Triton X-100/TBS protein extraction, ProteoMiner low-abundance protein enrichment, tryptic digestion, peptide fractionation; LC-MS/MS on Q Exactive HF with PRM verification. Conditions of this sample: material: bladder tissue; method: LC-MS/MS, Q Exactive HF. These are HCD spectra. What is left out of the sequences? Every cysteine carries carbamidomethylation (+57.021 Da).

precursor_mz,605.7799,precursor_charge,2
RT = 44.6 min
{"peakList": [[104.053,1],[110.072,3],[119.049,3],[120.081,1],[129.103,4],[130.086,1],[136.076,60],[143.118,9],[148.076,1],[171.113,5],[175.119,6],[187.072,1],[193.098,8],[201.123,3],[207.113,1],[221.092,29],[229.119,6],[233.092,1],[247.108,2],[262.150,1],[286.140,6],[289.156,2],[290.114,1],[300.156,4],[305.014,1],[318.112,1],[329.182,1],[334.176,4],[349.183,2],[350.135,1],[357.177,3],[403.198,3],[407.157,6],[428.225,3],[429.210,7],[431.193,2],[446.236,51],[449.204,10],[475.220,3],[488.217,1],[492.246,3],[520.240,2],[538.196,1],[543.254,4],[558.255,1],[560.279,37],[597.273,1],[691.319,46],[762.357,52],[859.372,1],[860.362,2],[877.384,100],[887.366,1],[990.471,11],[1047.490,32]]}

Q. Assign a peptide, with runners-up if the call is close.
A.
- YGIDAMNPSSR, probability 99%

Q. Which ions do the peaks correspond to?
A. 175.119 -> y1 +R | 262.150 -> y2 +S | 349.183 -> y3 +S | 446.236 -> y4 +P | 560.279 -> y5 +N | 691.319 -> y6 +M | 762.357 -> y7 +A | 877.384 -> y8 +D | 990.471 -> y9 +I | 1047.490 -> y10 +G | 221.092 -> b2 +YG | 334.176 -> b3 +I | 449.204 -> b4 +D | 520.240 -> b5 +A | 428.225 -> y4-H2O | 429.210 -> y4-NH3 | 543.254 -> y5-NH3 | 859.372 -> y8-H2O | 860.362 -> y8-NH3 | 431.193 -> b4-H2O | 193.098 -> a2 | 492.246 -> a5 | 143.118 -> int GI-CO | 171.113 -> int GI | 187.072 -> int DA | 201.123 -> int ID-CO | 229.119 -> int ID | 286.140 -> int GID | 300.156 -> int IDA | 318.112 -> int DAM | 357.177 -> int GIDA | 104.053 -> M immonium | 136.076 -> Y immonium

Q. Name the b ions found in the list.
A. b2, b3, b4 and b5.

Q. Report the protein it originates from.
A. Eukaryotic translation initiation factor 3 subunit J (EIF3J, O75822), residues 143 to 153.